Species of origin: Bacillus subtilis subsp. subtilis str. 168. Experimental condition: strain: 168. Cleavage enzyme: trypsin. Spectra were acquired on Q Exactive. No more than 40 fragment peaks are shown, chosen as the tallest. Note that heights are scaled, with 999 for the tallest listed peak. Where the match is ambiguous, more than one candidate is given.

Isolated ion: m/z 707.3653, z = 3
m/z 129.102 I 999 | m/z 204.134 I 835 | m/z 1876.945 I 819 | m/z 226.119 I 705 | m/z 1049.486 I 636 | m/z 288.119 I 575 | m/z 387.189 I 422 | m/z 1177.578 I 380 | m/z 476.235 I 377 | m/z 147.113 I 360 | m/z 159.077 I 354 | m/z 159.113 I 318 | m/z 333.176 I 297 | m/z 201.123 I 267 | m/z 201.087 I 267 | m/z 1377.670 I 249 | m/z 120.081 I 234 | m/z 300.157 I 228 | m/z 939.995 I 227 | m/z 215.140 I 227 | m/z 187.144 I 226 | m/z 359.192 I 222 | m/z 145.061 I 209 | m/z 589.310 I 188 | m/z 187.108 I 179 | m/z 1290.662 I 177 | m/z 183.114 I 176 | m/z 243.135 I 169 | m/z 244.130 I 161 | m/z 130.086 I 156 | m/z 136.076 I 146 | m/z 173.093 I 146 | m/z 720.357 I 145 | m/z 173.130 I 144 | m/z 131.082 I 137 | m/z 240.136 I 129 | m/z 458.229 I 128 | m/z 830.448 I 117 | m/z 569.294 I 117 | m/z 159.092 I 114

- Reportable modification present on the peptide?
  Yes, methylation on E17.

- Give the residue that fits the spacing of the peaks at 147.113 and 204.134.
  The step is 57.021; glycine (G) has residue mass 57.021 and matches it.

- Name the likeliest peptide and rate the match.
    GSVSAEVISLKAEEMIE[Methyl]EGK | good, 85%
  none of these | speculative, 15%

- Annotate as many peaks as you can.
  y1-H2O 129.102, y1-NH3 130.086, internal-SA-CO 131.082, b2 145.061, y1 147.113, internal-SA 159.077, internal-AE-CO 173.093, internal-IS-CO 173.130, internal-IS-H2O 183.114, y2-NH3 187.108, internal-AE 201.087, internal-IS 201.123, y2 204.134, b3-H2O 226.119, b3 244.130, internal-SAE 288.119, internal-AEV 300.157, y3 333.176, internal-VSAE 387.189, y4-H2O 458.229, y4 476.235, y6 720.357, y9 1049.486, y10 1177.578, y11 1290.662, y17 1876.945

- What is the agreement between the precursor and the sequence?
  Taking 707.3646 as the calculated m/z, the error equals +1.0 ppm.